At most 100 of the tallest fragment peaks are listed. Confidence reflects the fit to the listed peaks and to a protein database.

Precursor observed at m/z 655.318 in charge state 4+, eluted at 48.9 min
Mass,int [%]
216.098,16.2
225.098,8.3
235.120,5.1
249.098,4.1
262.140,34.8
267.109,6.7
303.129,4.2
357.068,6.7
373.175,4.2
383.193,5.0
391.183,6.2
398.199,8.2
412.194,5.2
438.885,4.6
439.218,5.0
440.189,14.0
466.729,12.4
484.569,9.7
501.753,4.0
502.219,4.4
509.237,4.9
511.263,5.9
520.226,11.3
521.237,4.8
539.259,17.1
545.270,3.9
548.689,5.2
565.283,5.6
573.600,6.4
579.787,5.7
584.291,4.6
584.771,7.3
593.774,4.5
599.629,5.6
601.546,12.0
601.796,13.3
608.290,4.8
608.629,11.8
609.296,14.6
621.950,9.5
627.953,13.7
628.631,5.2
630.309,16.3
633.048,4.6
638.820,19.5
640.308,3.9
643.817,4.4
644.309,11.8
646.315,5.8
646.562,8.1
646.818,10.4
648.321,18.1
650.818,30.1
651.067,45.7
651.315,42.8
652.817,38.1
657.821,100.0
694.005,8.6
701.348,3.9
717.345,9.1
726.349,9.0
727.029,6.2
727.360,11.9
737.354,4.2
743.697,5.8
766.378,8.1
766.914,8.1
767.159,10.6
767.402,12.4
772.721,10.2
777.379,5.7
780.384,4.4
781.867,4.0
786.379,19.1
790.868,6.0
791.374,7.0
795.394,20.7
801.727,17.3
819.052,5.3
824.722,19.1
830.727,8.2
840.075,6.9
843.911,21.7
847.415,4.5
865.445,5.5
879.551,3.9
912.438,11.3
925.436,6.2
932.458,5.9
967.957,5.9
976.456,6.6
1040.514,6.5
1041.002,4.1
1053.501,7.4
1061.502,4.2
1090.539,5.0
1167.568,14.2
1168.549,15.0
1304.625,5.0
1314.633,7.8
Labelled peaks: 262.140 (y2 +DK), 391.183 (y3 +E), 520.226 (y4 +E), 648.321 (y5 +K), 795.394 (y6 +F), 398.199 (y6++), 932.458 (y7 +H), 466.729 (y7++), 1061.502 (y8 +E), 609.296 (y10++ +GV), 1314.633 (y11 +P), 657.821 (y11++), 438.885 (y11+++), 726.349 (y12++ +H), 484.569 (y12+++), 790.868 (y13++ +E), 847.415 (y14++ +L), 565.283 (y14+++), 608.290 (y15+++ +E), 976.456 (y16++ +E), 1040.514 (y17++ +K), 694.005 (y17+++), 727.029 (y18+++ +V), 772.721 (y19+++ +H), 579.787 (y19++++), 801.727 (y20+++ +S), 601.546 (y20++++), 216.098 (b2 +TN), 303.129 (b3 +S), 440.189 (b4 +H), 539.259 (b5 +V), 925.436 (b8 +KEE), 1167.568 (b10 +LE), 584.291 (b10++), 1304.625 (b11 +H), 652.817 (b11++), 701.348 (b12++ +P), 843.911 (b15++ +GVE), 912.438 (b16++ +H), 608.629 (b16+++), 786.379 (b20+++), 824.722 (b21+++ +D), 373.175 (y3-H2O), 502.219 (y4-H2O), 630.309 (y5-H2O), 777.379 (y6-H2O), 717.345 (y12-H2O++), 781.867 (y13-H2O++), 643.817 (b11-H2O++), 644.309 (b11-NH3++), 412.194 (a4), 511.263 (a5), 650.818 (p-H2O++++), 651.067 (p-NH3++++), 225.098 (int. SH), 235.120 (int. HP), 249.098 (int. EH-H2O), 267.109 (int. EH), 383.193 (int. PGVE), 509.237 (int. ELEH), 439.218 (y11+++ iso1), 601.796 (y20++++ iso1), 651.315 (p-NH3++++ iso1), 727.360 (y18+++ iso1), 791.374 (y13++ iso1)
Best candidate: TNSHVKEELEHPGVEHFKEEDK (99%)
Modifications: none
Calculated mass: 2617.2409 Da
Backbone bonds with an ion: 19 of 21
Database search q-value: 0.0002
Organism: Homo sapiens
Precursor neutral mass: 2617.243 Da
Order taken from the database: T1-N2, G13-V14

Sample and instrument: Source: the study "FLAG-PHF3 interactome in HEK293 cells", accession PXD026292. The sample material stems from Homo sapiens. Sample details: strain: HEK293T; material: cells (anti-FLAG immunoprecipitate); time: 48 h after transfection. Digestion: trypsin. For these measurements the instrument was Q Exactive and fragmentation was done by HCD.